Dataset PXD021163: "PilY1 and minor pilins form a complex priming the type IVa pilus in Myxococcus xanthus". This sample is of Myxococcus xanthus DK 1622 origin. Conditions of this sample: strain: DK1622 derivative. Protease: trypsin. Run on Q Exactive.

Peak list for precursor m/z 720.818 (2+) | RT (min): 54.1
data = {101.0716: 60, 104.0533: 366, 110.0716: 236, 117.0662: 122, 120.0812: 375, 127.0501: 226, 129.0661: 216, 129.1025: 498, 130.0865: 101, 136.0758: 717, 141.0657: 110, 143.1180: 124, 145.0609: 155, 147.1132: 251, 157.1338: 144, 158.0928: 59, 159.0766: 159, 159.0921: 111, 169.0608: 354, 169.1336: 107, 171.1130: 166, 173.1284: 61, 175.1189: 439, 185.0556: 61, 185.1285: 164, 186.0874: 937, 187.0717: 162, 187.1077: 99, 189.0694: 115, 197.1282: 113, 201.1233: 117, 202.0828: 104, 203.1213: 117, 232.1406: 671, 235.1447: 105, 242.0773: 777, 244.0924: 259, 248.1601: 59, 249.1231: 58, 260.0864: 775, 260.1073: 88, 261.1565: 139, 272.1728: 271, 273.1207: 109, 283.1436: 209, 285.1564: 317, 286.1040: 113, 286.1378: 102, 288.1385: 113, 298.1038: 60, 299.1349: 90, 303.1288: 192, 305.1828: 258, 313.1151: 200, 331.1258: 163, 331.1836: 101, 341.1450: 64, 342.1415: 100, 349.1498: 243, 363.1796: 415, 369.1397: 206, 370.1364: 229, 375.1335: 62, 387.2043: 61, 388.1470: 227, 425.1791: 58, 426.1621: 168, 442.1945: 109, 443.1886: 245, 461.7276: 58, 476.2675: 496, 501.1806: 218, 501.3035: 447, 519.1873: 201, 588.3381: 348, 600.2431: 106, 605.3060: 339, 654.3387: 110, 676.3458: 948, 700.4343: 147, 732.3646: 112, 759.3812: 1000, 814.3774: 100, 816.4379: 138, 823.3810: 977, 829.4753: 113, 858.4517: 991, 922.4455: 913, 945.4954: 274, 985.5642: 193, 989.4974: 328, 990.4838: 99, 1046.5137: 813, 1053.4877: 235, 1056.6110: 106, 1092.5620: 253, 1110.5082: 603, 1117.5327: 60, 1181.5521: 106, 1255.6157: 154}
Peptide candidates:
* GSDAGMVM(ox)AELMGR, 0.99
Formula: C56H97N17O21S3 | Calculated monoisotopic mass: 1439.6207 Da | Protein's organism: Myxococcus xanthus
Matched peaks: 175.1189 [y1]; 232.1406 [y2]; 363.1796 [y3]; 476.2675 [y4]; 605.3060 [y5]; 676.3458 [y6]; 823.3810 [y7]; 922.4455 [y8]; 461.7276 [y8 2+]; 1053.4877 [y9]; 1110.5082 [y10]; 1181.5521 [y11]; 145.0609 [b2]; 260.0864 [b3]; 331.1258 [b4]; 388.1470 [b5]; 519.1873 [b6]; 158.0928 [y1-NH3]; 759.3812 [y7-CH4SO]; 858.4517 [y8-CH4SO]; 989.4974 [y9-CH4SO]; 1046.5137 [y10-CH4SO]; 127.0501 [b2-H2O]; 242.0773 [b3-H2O]; 313.1151 [b4-H2O]; 370.1364 [b5-H2O]; 501.1806 [b6-H2O]; 600.2431 [b7-H2O]; 117.0662 [a2]; 303.1288 [a4]; 244.0924 [int. DAG]; 260.1073 [int. AGM]; 288.1385 [int. GMV]; 375.1335 [int. DAGM]; 104.0533 [imm(M)]